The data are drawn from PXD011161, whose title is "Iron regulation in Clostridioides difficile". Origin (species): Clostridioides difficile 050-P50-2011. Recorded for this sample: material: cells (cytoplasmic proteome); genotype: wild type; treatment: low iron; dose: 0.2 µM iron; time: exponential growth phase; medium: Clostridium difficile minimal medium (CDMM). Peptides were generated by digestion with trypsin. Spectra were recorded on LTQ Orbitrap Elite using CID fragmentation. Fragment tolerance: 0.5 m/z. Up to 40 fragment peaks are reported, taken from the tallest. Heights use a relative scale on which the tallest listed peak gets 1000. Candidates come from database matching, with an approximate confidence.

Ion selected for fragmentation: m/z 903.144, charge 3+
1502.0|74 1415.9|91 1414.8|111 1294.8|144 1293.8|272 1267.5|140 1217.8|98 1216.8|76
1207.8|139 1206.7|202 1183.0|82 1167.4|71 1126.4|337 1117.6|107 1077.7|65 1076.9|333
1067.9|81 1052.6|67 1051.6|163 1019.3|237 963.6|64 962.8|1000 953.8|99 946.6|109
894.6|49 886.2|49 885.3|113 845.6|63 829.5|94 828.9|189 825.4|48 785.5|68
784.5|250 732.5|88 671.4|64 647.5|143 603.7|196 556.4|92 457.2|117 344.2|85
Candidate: DVEIVDLPGIYSLSPYTLEEVVTR (prob. 0.99)
Mods: none
Explained intensity: 87%
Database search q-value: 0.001
Precursor neutral mass: 2706.410 Da
Order taken from the database: D1-E3, P8-G9, Y11-L13, P15-Y16
Fragment matches:
b3 344.2
b4 457.2
b5 556.4
y11²⁺ 647.5
b6 671.4
y6 732.5
b7 784.5
b7 iso1 785.5
y14²⁺ 828.9
y7 845.6
y15²⁺ 885.3
y8 946.6
y17-H2O²⁺ 953.8
y17²⁺ 962.8
y18²⁺ 1019.3
b10 1051.6
b10 iso1 1052.6
y19²⁺ 1076.9
b20²⁺ 1117.6
y20²⁺ 1126.4
b21²⁺ 1167.4
y21²⁺ 1183.0
y10 1206.7
y10 iso1 1207.8
b22²⁺ 1216.8
b23²⁺ 1267.5
y11 1293.8
y11 iso1 1294.8
b13 1414.8
b13 iso1 1415.9
b14 1502.0